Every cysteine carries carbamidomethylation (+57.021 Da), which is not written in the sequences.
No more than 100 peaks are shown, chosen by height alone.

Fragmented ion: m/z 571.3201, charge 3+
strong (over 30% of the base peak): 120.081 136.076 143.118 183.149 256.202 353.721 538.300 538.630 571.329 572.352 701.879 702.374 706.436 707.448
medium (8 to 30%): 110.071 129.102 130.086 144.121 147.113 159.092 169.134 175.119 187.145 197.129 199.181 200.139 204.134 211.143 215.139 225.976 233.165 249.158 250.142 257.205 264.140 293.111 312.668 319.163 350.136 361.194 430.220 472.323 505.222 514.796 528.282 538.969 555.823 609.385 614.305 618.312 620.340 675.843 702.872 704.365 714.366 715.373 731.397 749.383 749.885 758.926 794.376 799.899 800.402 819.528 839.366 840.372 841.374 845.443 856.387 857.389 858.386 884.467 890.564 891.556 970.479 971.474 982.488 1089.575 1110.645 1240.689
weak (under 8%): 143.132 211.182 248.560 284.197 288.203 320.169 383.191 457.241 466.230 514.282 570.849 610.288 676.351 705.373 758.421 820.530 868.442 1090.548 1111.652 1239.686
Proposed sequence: VPIYEGYALPHAIIR
Estimated confidence: tentative, 50%
Not ruled out: VPIYEGYALPHAILR [tentative, 50%]
Identified fragments (first sequence): 110.071 = immonium H, 136.076 = immonium Y, 169.134 = a2+, 175.119 = y1+, 197.129 = b2+, 288.203 = y2+, 350.136 = internal-YEG, 353.721 = y6++, 472.323 = y4+, 538.300 = y14+++, 538.630 = y14+++ M+1, 538.969 = y14+++ M+2, 555.823 = y10++, 609.385 = y5+, 620.340 = y11++, 701.879 = y12++, 702.374 = y12++ M+1, 702.872 = y12++ M+2, 706.436 = y6+, 758.421 = y13++, 758.926 = y13++ M+1, 819.528 = y7+, 820.530 = y7+ M+1, 890.564 = y8+, 1110.645 = y10+, 1111.652 = y10+ M+1, 1239.686 = y11+, 1240.689 = y11+ M+1

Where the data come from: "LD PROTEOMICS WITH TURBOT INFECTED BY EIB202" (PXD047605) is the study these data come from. Species of origin: Scophthalmus maximus. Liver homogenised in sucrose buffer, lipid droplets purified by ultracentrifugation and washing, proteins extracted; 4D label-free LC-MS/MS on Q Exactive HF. Experimental condition: material: liver lipid droplets; time: 48 hours post-injection; treatment: PBS injection (control). Protease for the digest: trypsin. Mass spectrometer Q Exactive HF, fragmentation HCD.